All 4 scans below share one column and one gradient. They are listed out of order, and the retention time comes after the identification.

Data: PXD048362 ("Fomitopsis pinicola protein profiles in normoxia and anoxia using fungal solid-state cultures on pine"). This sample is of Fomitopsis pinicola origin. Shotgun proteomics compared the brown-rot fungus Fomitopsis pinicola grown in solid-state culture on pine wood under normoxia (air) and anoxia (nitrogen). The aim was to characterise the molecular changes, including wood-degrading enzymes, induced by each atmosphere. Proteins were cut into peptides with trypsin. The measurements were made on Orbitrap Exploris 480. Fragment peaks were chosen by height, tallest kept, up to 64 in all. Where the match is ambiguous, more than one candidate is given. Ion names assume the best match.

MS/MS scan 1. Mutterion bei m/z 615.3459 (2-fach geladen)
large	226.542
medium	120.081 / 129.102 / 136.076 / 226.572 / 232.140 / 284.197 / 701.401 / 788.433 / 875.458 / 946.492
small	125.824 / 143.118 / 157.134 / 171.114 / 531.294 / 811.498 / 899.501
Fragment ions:
* 143.12 = a2
* 171.11 = b2
* 232.14 = y2
* 284.20 = b3
* 531.29 = y5
* 701.40 = y7
* 788.43 = y8
* 875.46 = y9
* 946.49 = y10
ID: IGLASSGLLADGR (99%)
Elution time: 59.0 minutes

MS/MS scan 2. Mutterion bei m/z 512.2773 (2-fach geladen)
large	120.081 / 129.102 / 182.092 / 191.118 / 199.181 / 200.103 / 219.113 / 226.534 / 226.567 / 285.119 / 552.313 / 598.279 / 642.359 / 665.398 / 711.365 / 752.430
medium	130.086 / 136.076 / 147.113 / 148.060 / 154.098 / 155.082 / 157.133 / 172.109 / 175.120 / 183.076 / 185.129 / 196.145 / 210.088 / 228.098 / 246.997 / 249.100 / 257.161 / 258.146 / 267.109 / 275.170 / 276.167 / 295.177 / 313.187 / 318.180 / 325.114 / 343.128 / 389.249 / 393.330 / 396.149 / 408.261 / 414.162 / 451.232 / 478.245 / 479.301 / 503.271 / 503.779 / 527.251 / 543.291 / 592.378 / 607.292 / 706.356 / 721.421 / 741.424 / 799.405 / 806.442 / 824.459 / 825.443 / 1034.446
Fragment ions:
* 148.06 = y1
* 172.11 = a2
* 182.09 = b2-18
* 183.08 = b2-17
* 200.10 = b2
* 267.11 = y2-18
* 285.12 = y2
* 295.18 = b3-18
* 313.19 = b3
* 396.15 = y3-18
* 408.26 = b4-18
* 414.16 = y3
* 451.23 = int AIEH
* 479.30 = b5-18
* 503.27 = precursor-18^2
* 527.25 = y4
* 592.38 = b6-18
* 598.28 = y5
* 711.37 = y6
* 721.42 = b7-18
* 806.44 = y7-18
* 824.46 = y7
ID: QAIIAIEHE (99%)
Elution time: 41.9 minutes

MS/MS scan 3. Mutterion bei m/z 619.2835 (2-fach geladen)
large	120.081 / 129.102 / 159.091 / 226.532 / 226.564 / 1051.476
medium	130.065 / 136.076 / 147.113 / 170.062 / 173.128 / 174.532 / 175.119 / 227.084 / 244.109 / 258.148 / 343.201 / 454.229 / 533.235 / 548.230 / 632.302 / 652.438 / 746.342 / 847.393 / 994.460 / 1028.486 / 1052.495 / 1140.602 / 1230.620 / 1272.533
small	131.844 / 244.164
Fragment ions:
* 120.08 = immonium F
* 159.09 = immonium W
* 244.11 = b2
* 533.24 = y4
* 632.30 = y5
* 746.34 = y6
* 847.39 = y7
* 994.46 = y8
* 1051.48 = y9
ID: WGFTNVNRED (99%)
Elution time: 49.2 minutes

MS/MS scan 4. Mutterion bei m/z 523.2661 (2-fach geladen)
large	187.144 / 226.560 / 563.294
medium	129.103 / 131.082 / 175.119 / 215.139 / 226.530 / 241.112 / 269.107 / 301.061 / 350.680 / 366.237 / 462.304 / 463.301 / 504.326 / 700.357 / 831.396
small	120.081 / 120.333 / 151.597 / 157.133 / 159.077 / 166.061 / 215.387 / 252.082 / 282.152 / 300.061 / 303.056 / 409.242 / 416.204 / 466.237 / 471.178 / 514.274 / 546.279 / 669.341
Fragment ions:
* 175.12 = y1
* 187.14 = a2
* 215.14 = b2
* 241.11 = int MH-28
* 269.11 = int MH
* 282.15 = y5^2
* 350.68 = y6^2
* 416.20 = y7^2
* 466.24 = y4
* 563.29 = y5
* 700.36 = y6
* 831.40 = y7
ID: TIMHPYGAR (99%)
Elution time: 18.7 minutes